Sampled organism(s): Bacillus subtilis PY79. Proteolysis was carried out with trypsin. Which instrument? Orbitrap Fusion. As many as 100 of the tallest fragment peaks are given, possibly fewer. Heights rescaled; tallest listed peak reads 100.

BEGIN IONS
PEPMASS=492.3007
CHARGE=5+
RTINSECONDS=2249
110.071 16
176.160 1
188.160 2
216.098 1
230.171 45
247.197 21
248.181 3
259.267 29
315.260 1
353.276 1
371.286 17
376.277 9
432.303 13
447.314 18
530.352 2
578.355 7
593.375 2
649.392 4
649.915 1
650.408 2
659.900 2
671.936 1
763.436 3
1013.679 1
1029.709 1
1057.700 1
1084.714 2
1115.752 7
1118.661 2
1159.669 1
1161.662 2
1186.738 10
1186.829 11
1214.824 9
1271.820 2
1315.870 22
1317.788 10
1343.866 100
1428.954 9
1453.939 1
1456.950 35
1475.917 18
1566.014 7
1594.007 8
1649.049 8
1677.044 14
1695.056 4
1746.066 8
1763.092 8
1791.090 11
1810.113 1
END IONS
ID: (+229.16)-K(+229.16)K(+229.16)GNVEIHTNAMAK(+229.16)
Certainty: 99%
Modified residues: a TMT 6/10/11-plex tag on the N-terminus, a TMT 6/10/11-plex tag on K1, a TMT 6/10/11-plex tag on K2 and a TMT 6/10/11-plex tag on K14; Calculated monoisotopic mass: 2456.4709 Da; Share of listed intensity explained: 66%; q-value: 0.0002; Protein's organism: Bacillus subtilis; Observed mass: 2456.467 Da
Annotation:
mz,ion
110.071,immonium H
216.098,int(TN)
230.171,whole tag
376.277,y1
447.314,y2
578.355,y3
649.392,y4
763.436,y5
1115.752,b4
1186.829,a5
1214.824,b5
1315.870,a6
1343.866,b6
1428.954,a7
1456.950,b7
1566.014,a8
1594.007,b8
1677.044,b9-H2O
1695.056,b9
1791.090,b10-H2O